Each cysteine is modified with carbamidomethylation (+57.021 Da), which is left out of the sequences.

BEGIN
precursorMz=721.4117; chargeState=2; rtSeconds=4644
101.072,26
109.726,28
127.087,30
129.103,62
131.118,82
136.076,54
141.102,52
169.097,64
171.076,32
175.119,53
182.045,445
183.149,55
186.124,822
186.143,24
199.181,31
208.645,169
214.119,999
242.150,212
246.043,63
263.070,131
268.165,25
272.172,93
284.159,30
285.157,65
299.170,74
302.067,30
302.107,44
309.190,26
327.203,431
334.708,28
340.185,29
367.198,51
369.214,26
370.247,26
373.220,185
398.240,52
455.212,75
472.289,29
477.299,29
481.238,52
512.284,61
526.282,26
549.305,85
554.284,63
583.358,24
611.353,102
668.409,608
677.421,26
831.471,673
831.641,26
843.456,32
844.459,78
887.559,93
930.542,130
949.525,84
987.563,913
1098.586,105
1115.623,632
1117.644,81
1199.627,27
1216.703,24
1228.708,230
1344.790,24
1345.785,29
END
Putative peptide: NVIQGVYPVVTPR (prob. 0.99)
Modifications: none
Formula: C66H108N18O18
Monoisotopic mass: 1440.8089 Da
Precursor mass error: -0.0 ppm
Intensity explained: 74%
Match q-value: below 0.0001
Protein match: Guanine deaminase (BSQ49_09050, A0A3Q8CA90)
Measured neutral mass: 1440.809 Da
Residues whose order the peaks leave open: N1-V2, P8-V9
Marked peaks: [(101.072, "immonium Q"), (136.076, "immonium Y"), (175.119, "y1+"), (186.124, "a2+"), (214.119, "b2+"), (242.150, "internal IQ"), (272.172, "y2+"), (285.157, "internal QGV"), (299.170, "internal IQG"), (309.190, "b3-H2O+"), (327.203, "b3+"), (334.708, "y6++"), (373.220, "y3+"), (398.240, "internal VIQG"), (472.289, "y4+"), (512.284, "b5+"), (549.305, "y10-H2O++"), (583.358, "a6+"), (611.353, "b6+"), (668.409, "y6+"), (831.471, "y7+"), (930.542, "y8+"), (987.563, "y9+"), (1098.586, "y10-NH3+"), (1115.623, "y10+"), (1228.708, "y11+")]

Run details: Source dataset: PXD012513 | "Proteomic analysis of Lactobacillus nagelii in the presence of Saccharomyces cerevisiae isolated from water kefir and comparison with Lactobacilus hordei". Conditions of this sample: organism: Liquorilactobacillus hordei; strain: TMW 1.1822; material: whole culture cells; treatment: none (single culture); time: 10 hour; medium: water kefir medium. Enzyme used for proteolysis: trypsin. Run on Q Exactive HF, fragmented with HCD.